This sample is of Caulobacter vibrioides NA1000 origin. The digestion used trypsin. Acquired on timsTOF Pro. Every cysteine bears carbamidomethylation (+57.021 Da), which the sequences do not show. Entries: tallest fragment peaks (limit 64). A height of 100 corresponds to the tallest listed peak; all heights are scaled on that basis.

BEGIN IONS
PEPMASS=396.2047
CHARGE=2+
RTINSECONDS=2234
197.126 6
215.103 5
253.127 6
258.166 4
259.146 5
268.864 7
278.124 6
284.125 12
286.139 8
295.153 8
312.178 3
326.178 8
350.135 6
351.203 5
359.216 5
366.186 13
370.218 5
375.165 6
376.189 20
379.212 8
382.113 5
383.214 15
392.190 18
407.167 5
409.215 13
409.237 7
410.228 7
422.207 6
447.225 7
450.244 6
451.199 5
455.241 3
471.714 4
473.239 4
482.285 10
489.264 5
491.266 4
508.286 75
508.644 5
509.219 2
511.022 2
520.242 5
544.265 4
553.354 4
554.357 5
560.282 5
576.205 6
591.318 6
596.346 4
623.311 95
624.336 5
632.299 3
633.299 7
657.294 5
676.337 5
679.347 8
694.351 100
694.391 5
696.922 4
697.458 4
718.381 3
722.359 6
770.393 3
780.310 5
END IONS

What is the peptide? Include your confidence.
1. PADVYAR: strong, 95%

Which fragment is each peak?
215.103 -> internal DV, 284.125 -> b3, 286.139 -> internal ADV, 392.190 -> y3-NH3, 409.215 -> y3, 491.266 -> y4-NH3, 508.286 -> y4, 623.311 -> y5, 676.337 -> y6-H2O, 694.351 -> y6

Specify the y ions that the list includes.
y3, y4, y5 and y6.

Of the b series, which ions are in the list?
b3.

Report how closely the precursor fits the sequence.
Since the calculated m/z is 396.2060, the error works out to -3.2 ppm.